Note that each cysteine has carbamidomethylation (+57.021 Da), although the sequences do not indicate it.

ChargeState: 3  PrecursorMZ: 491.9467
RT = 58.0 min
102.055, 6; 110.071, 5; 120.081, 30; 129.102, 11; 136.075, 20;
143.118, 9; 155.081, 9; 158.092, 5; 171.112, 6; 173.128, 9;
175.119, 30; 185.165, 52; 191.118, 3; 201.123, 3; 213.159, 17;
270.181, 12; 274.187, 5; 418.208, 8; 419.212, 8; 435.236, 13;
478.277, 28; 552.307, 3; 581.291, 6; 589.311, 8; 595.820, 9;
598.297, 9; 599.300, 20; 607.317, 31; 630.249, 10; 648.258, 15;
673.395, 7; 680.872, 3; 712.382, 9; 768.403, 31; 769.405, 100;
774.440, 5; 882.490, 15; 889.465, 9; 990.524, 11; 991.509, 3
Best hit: NIIGMFVNTLPVR
Confidence: 0.90
Also possible: none
Precursor error: +0.6 ppm | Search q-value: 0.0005 | From protein: Bacitracin synthetase 1 BacA (bacA1, Q8DTJ5) | Position in protein: 1048-1060 | Measured neutral mass: 1472.818 Da | Residues whose order the peaks leave open: N1-N8, L10-P11
Peak labels: y1 at 175.119, y2 at 274.187, b8 at 889.465, b9 at 990.524, y1-NH3 at 158.092, Imm-F at 120.081
Probable co-eluting peptide: VLGLYPYR [z=2] - b2 at 213.159, b3 at 270.181, y3 at 435.236, y4 at 598.297, y6 at 768.403

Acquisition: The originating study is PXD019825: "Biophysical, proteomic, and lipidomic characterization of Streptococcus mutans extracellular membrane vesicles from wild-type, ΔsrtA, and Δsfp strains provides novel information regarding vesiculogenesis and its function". Origin (species): Streptococcus mutans serotype C. The sample: material: cytoplasmic membrane; medium: Terleckyj defined medium; genotype: srtA deletion. Digestion of the proteins employed trypsin. For these measurements the instrument was Q Exactive HF.